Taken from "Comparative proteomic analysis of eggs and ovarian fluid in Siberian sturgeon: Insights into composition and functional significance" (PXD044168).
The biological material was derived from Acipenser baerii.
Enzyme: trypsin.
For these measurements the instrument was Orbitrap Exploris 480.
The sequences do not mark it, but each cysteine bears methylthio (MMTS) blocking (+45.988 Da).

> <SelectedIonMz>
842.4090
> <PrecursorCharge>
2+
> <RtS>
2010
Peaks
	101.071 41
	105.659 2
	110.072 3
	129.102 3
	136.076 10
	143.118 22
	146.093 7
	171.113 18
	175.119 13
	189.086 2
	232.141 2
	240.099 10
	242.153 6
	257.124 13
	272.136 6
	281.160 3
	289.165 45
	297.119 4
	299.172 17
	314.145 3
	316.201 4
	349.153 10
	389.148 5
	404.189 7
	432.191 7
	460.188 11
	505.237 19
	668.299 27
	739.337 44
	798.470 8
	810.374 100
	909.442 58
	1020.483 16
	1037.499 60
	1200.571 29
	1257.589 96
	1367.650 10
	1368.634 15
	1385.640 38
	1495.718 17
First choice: GLQQGYQVAAYTDNR, probability 0.99
Mods: none
Monoisotopic mass: 1682.8012 Da
Mass error: +1.3 ppm
Bonds covered: 13 of 14
Fragment assignments:
ion	m/z
immonium Q	101.071
immonium Y	136.076
a(2)	143.118
b(2)	171.113
y(1)	175.119
int(QQ)	257.124
y(2)-NH3	272.136
b(3)-H2O	281.160
y(2)	289.165
b(3)	299.172
int(QQG)	314.145
int(QGY)	349.153
y(3)	404.189
y(4)	505.237
y(5)	668.299
y(6)	739.337
y(7)	810.374
y(8)	909.442
y(9)-NH3	1020.483
y(9)	1037.499
y(10)	1200.571
y(11)	1257.589
y(12)	1385.640